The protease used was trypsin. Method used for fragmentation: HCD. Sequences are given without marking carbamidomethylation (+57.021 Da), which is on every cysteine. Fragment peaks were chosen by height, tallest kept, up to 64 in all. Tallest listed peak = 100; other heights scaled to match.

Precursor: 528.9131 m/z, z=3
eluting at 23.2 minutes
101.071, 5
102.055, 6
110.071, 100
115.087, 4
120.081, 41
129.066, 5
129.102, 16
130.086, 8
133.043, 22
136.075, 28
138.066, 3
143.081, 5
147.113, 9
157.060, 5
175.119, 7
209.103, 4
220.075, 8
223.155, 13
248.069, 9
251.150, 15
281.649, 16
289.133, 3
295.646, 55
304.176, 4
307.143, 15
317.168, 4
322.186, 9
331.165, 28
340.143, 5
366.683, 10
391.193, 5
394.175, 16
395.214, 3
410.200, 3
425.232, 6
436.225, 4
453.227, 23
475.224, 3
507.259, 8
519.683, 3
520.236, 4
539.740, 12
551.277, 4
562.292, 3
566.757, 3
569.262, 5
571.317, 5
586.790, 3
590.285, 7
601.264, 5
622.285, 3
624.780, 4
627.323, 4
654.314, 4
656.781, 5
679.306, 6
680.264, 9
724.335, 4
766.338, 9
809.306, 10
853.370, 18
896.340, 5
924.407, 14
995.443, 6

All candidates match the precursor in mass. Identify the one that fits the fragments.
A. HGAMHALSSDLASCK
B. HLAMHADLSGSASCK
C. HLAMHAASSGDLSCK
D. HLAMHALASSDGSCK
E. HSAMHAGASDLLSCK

C fits best.

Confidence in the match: very high
Peaks accounted for: imm H 110.071, int. AA-CO 115.087, y1-H2O 129.102, y1-NH3 130.086, imm C(cam) 133.043, int. AA 143.081, y1 147.113, int. HA 209.103, int. SC-CO 220.075, a2 223.155, int. SC 248.069, b2 251.150, y2-H2O 289.133, b5^2 295.646, b3-H2O 304.176, y2 307.143, b3 322.186, b6^2 331.165, int. AMH 340.143, b7^2 366.683, y3 394.175, b8^2 410.200, a4 425.232, b4 453.227, y4 507.259, b11^2 539.740, a5 562.292, y11^2 566.757, b5 590.285, y5 622.285, y6 679.306, y14^2 724.335, y7 766.338, y8 853.370, y9 924.407, y10 995.443